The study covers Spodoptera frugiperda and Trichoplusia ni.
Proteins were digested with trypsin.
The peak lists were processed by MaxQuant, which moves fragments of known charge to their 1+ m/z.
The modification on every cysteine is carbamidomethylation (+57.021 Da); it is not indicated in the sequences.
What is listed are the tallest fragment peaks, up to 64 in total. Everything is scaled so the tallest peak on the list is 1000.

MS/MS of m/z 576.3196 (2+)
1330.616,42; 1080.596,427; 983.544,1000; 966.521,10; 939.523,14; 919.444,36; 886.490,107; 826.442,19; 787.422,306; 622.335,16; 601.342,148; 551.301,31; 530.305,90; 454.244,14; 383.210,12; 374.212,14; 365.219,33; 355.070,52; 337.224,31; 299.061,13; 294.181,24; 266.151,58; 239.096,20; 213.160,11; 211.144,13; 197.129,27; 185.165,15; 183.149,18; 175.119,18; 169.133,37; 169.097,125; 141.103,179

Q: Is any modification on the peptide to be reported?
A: No reportable modification.

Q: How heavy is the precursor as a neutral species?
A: The neutral mass is 1150.625 Da, from (m/z − 1.00728) × 2.

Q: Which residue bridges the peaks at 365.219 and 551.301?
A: The match is tryptophan (W): gap 186.082, residue mass 186.079.

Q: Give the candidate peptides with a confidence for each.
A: APPVWAGVAGAR
Reliability: very high, 99%

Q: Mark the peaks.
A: 983.544 y10; 1080.596 y11; 787.422 y8; 141.103 a2; 601.342 y7; 169.097 b2; 886.490 y9; 530.305 y6; 266.151 b3; 169.133 PV-CO internal; 365.219 b4; 551.301 b5; 337.224 a4; 197.129 PV internal; 294.181 PPV internal; 175.119 y1; 622.335 b6; 374.212 y4; 454.244 PVWA internal; 383.210 PVW internal; 966.521 y10-NH3

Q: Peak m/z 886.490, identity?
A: m/z 886.490 corresponds to y9, i.e. the last 9 residues (VWAGVAGAR), charge 1+.

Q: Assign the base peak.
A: Peak at m/z 983.544, assigned y10: the last 10 residues (PVWAGVAGAR), charge 1+.